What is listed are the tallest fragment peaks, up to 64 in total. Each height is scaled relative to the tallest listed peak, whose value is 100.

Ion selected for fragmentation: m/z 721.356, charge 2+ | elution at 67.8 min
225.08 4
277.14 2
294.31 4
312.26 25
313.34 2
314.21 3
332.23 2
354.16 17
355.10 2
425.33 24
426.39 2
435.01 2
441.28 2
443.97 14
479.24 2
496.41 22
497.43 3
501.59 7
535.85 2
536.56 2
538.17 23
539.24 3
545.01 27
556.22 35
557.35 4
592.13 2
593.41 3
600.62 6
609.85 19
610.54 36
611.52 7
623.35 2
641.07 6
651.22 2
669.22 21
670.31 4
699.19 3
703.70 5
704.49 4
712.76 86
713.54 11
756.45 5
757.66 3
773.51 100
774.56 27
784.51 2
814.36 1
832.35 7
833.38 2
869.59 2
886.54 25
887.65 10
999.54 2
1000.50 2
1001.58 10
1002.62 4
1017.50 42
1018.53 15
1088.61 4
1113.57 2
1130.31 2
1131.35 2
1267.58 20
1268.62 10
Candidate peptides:
  (pyro)-QLESDIYNAIHR, near certain
Modifications: cyclisation to pyroglutamate on the N-terminus | Calculated monoisotopic mass: 1440.6997 Da | Backbone bonds with an ion: 10 of 11 | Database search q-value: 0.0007 | Residues whose order the peaks leave open: Q1-L2
Fragment ions: y(2) 312.26, y(3) 425.33, y(4) 496.41, y(5) 610.54, y(6) 773.51, y(7) 886.54, y(7)^2+ 443.97, y(8) 1001.58, y(8)^2+ 501.59, y(9) 1088.61, y(9)^2+ 545.01, b(2) 225.08, b(3) 354.16, b(4) 441.28, b(5) 556.22, b(6) 669.22, b(7) 832.35, b(9) 1017.50, b(11) 1267.58, y(2)-H2O 294.31, y(5)-NH3 593.41, y(6)-NH3 756.45, y(7)-NH3 869.59, b(5)-H2O 538.17, precursor-H2O^2+ 712.76, b(3) isotope 355.10, y(3) isotope 426.39, y(4) isotope 497.43, b(5) isotope 557.35, y(5) isotope 611.52, b(6) isotope 670.31, y(6) isotope 774.56, b(7) isotope 833.38, y(7) isotope 887.65, y(8) isotope 1002.62, b(9) isotope 1018.53, b(11) isotope 1268.62

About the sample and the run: Source species: Bacteroides thetaiotaomicron. Bacteroides thetaiotaomicron strain 3731 was grown on seaweed-derived carrageenan or galactose as the sole carbon source, in triplicate. Soluble, secreted and membrane proteomes were enriched and analysed by LC-MS/MS to find proteins used in seaweed polysaccharide degradation. Recorded for this sample: strain: 3731. The proteins had been digested by trypsin. Note that the data were acquired on LTQ Orbitrap Classic with CID fragmentation. Fragment masses are of low resolution, good to about 0.5 m/z.